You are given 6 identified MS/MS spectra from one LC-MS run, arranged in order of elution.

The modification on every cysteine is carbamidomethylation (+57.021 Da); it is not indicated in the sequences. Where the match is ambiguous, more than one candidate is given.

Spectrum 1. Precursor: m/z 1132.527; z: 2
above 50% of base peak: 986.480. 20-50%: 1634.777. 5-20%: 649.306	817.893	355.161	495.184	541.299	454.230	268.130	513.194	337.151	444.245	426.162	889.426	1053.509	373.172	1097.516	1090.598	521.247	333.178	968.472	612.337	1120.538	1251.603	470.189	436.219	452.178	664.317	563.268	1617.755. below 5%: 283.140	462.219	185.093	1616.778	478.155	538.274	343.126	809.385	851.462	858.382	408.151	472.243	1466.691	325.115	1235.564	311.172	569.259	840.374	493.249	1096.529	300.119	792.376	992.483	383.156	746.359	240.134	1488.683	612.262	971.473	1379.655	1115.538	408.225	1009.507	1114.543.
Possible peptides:
1) (carb)-DPSTSVPASGAHQPPQTTEGEK (confident, 99%)
Explained intensity: 58% | Species: Homo sapiens | Precursor neutral mass: 2263.039 Da
Fragment assignments:
ion	m/z
y3+	333.178
y4+	462.219
y5+	563.268
y6+	664.317
y7+	792.376
y8+	889.426
y9+	986.480
y10+	1114.543
y11+	1251.603
y13+	1379.655
y14+	1466.691
y16+	1634.777
y16++	817.893
y21++	1053.509
b3+	343.126
y9-H2O+	968.472
y10-H2O+	1096.529
y10-NH3+	1097.516
y16-H2O+	1616.778
y16-NH3+	1617.755
y16-NH3++	809.385
b3-H2O+	325.115
b4-H2O+	426.162
b5-H2O+	513.194
b6-H2O+	612.262
int(PS)	185.093
int(PSTS)	373.172
int(PSTSV)	472.243
int(PASGAH)	521.247
y10+ isotope	1115.538

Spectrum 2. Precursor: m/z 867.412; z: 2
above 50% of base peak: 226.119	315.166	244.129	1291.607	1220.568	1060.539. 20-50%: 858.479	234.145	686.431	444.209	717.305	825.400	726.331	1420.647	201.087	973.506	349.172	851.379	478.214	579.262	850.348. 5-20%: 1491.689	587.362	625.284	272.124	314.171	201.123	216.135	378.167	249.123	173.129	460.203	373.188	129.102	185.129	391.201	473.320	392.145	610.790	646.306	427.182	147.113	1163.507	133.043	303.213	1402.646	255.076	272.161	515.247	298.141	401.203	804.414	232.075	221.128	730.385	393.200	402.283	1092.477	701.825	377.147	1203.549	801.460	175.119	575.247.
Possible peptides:
1) (ac)-SLAEACSDGDVNAVRK (confident, 99%)
Explained intensity: 37% | Species: Homo sapiens | Precursor neutral mass: 1732.809 Da
Fragment assignments:
ion	m/z
y1+	147.113
y2+	303.213
y3+	402.283
y4+	473.320
y5+	587.362
y6+	686.431
y7+	801.460
y8+	858.479
y9+	973.506
y10+	1060.539
y11+	1220.568
y11++	610.790
y12+	1291.607
y12++	646.306
y13+	1420.647
y14+	1491.689
b3+	314.171
y1-H2O+	129.102
y11-NH3+	1203.549
y13-H2O+	1402.646
y13-H2O++	701.825
int(AEA)	272.124
C(cam) immonium	133.043

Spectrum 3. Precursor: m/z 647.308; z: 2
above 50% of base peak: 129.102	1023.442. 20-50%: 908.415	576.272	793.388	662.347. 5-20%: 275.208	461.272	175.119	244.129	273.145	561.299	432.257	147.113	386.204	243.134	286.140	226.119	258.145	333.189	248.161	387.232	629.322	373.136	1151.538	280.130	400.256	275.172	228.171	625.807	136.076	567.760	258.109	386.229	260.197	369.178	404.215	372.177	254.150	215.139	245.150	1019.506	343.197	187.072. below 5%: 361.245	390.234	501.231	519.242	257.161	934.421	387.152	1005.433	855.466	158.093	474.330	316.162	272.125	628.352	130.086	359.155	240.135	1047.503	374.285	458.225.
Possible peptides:
1) (carb)-VKDDMTEVTGR (confident, 99%)
Explained intensity: 48% | Species: Homo sapiens | Precursor neutral mass: 1292.601 Da
Fragment assignments:
ion	m/z
y1+	175.119
y3+	333.189
y4+	432.257
y5+	561.299
y6+	662.347
y7+	793.388
y8+	908.415
y9+	1023.442
y10+	1151.538
y10++	576.272
b3+	386.204
b4+	501.231
y1-NH3+	158.093
y3-NH3+	316.162
y9-H2O+	1005.433
y10-NH3++	567.760
b2-NH3+	254.150
b3-NH3+	369.178
int(VTG-H2O)	240.135
int(KD)	244.129
int(VTG)	258.145
int(KDD)	359.155

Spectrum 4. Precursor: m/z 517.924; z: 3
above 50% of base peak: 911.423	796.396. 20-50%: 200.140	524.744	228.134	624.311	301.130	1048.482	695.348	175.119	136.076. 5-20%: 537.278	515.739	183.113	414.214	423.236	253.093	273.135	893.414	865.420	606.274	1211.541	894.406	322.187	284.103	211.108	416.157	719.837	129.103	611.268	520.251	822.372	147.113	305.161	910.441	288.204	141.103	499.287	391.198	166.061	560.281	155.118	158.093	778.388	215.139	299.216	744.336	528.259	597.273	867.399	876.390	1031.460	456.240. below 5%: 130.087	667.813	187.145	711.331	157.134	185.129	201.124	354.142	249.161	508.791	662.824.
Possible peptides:
1) INIYHN(deam)TASNTFR (confident, 99%)
Explained intensity: 79% | Species: Homo sapiens | Precursor neutral mass: 1550.750 Da
Fragment assignments:
ion	m/z
y1+	175.119
y2+	322.187
y3+	423.236
y4+	537.278
y5+	624.311
y6+	695.348
y7+	796.396
y8+	911.423
y9+	1048.482
y9++	524.744
y10+	1211.541
y10++	606.274
y11++	662.824
y12++	719.837
b2+	228.134
y1-NH3+	158.093
y2-NH3+	305.161
y4-NH3+	520.251
y7-H2O+	778.388
y8-H2O+	893.414
y9-NH3+	1031.460
y9-H2O++	515.739
y10-H2O++	597.273
y12-NH3++	711.331
b2-NH3+	211.108
b8-H2O+	910.441
a2+	200.140
int(HN(deam))	253.093
int(YH-CO)	273.135
int(YH)	301.130
int(HN(deam)T)	354.142
int(NIY)	391.198
int(IYH)	414.214
int(YHN(deam))	416.157
int(NIYH)	528.259
Y immonium	136.076

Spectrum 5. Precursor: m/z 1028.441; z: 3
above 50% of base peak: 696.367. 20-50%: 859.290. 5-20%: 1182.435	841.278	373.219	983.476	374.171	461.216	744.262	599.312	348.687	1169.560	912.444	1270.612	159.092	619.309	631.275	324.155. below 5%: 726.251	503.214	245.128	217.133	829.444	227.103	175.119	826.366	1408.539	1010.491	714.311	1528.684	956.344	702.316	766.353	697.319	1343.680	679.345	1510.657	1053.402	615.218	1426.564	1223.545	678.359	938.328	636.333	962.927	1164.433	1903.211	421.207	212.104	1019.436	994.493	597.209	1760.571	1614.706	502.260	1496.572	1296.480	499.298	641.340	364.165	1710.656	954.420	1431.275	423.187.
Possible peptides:
1) ETCSHEDPPEPFEEQTWATDPPEPTR at M+1 (probable, 90%)
Explained intensity: 79% | Species: Homo sapiens | Precursor neutral mass: 3082.301 Da (M+1 peak)
Fragment assignments:
ion	m/z
y1+	175.119
y3+	373.219
y4+	502.260
y5+	599.312
y6+	696.367
y6++	348.687
y8+	912.444
y9+	983.476
y10+	1169.560
y11+	1270.612
b5+	615.218
b6+	744.262
b7+	859.290
b8+	956.344
b9+	1053.402
b10+	1182.435
b12+	1426.564
y6-H2O+	678.359
y6-NH3+	679.345
b5-H2O+	597.209
b6-H2O+	726.251
b7-H2O+	841.278
b8-H2O+	938.328
b10-H2O+	1164.433
b12-H2O+	1408.539
int(PF-CO)	217.133
int(PE)	227.103
int(PF)	245.128
int(PPE)	324.155
int(EPF)	374.171
int(PPEP)	421.207
int(EPFE)	503.214
int(PFEEQ)	631.275
int(PPEPFE)	697.319
W immonium	159.092

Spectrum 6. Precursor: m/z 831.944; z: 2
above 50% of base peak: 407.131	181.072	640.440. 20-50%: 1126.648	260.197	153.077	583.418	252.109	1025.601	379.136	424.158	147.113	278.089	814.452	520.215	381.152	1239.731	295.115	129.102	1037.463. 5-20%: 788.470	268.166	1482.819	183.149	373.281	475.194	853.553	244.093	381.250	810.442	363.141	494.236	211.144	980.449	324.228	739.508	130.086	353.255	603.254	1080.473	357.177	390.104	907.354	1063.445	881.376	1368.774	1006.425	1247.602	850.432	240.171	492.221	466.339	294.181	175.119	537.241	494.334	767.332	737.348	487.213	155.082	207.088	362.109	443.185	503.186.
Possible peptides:
1) (carb)-HNELTGDNVGPLILK (confident, 99%)
Explained intensity: 69% | Species: Homo sapiens | Precursor neutral mass: 1661.873 Da
Fragment assignments:
ion	m/z
y1+	147.113
y2+	260.197
y3+	373.281
y5+	583.418
y6+	640.440
y7+	739.508
y8+	853.553
y10+	1025.601
y11+	1126.648
y12+	1239.731
y13+	1368.774
y14+	1482.819
b1+	181.072
b2+	295.115
b3+	424.158
b4+	537.241
b10+	1080.473
y1-H2O+	129.102
y1-NH3+	130.086
b2-NH3+	278.089
b3-NH3+	407.131
b4-NH3+	520.215
b8-NH3+	907.354
b9-NH3+	1006.425
b10-NH3+	1063.445
a1+	153.077
int(GP)	155.082
int(PL-CO)	183.149
int(PL)	211.144
int(NE)	244.093
int(GPL)	268.166
int(PLI)	324.228
int(NEL)	357.177
int(GPLI)	381.250

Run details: The sample is from Homo sapiens. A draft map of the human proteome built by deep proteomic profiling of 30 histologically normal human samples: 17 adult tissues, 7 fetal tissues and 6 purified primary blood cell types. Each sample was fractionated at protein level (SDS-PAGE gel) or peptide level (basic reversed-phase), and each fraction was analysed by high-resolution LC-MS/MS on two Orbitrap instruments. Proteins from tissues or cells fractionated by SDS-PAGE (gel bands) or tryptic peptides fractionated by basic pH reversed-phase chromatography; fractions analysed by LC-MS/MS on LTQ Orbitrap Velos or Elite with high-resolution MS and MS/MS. Sample conditions: clinical group: histologically normal; time: adult; material: CD4+ T cells; extract: basic reversed-phase peptide fractionation; method: basic reversed-phase fractionation, LTQ Orbitrap Elite; fraction: 09. The sample was digested using trypsin. The method of fragmentation was HCD.